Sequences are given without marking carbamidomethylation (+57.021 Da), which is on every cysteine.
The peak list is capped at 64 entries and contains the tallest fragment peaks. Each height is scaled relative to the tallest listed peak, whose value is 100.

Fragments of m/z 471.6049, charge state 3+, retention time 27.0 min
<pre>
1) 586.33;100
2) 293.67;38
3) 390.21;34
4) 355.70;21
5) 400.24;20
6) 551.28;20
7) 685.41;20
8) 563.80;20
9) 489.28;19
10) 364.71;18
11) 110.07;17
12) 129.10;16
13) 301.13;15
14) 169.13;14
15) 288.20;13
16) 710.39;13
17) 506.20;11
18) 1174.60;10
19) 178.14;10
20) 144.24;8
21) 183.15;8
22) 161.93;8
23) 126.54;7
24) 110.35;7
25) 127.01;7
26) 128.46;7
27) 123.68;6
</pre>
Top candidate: HYSIKVVPVGASR
How sure: fairly confident, 90%
Mods: none
Chemical formula: C64H105N19O17
Theoretical neutral mass: 1411.7936 Da
Error: -0.5 ppm
Bond coverage: 5 of 12
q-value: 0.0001
Species: Homo sapiens
Order not shown by the fragments: H1-Y2, S3-V6, G10-R13
Peak labels:
ion	m/z
y6	586.33
y6²⁺	293.67
y4	390.21
b6-H2O²⁺	355.70
y7	685.41
y5	489.28
b6²⁺	364.71
Imm-H	110.07
b2	301.13
b6-H2O	710.39

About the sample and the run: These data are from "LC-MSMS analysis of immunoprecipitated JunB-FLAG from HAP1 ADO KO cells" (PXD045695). The biological source of the sample is Homo sapiens. enzyme=trypsin. Spectra were recorded on Orbitrap Eclipse using HCD fragmentation.